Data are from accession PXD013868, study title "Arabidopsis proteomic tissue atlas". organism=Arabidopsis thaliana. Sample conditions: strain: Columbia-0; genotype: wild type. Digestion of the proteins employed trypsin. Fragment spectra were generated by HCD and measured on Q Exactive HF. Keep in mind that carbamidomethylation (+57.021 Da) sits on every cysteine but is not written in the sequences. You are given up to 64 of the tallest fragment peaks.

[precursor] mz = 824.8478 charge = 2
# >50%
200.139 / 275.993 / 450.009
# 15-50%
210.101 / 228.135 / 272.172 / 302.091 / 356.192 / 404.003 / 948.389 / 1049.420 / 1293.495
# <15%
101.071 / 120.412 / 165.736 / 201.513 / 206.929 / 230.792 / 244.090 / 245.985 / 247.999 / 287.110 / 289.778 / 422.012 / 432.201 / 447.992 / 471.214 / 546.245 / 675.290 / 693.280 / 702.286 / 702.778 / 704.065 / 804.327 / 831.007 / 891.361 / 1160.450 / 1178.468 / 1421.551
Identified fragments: [(272.172, "y2 +PR"), (432.201, "y3 +C"), (546.245, "y4 +N"), (675.290, "y5 +E"), (804.327, "y6 +E"), (891.361, "y7 +S"), (948.389, "y8 +G"), (1049.420, "y9 +T"), (1178.468, "y10 +E"), (1293.495, "y11 +D"), (1421.551, "y12 +Q"), (228.135, "b2 +NL"), (356.192, "b3 +Q"), (471.214, "b4 +D"), (1160.450, "y10-H2O"), (702.286, "y12-H2O^2"), (702.778, "y12-NH3^2"), (200.139, "a2"), (244.090, "QD internal"), (101.071, "imm(Q)")]
Top candidate: NLQDETGSEENCPR (0.99)
Mods: only the fixed ones | Molecular formula: C63H101N21O29S | Bond coverage: 11 of 13 | Observed mass: 1647.681 Da | Order taken from the database: N1-L2, P13-R14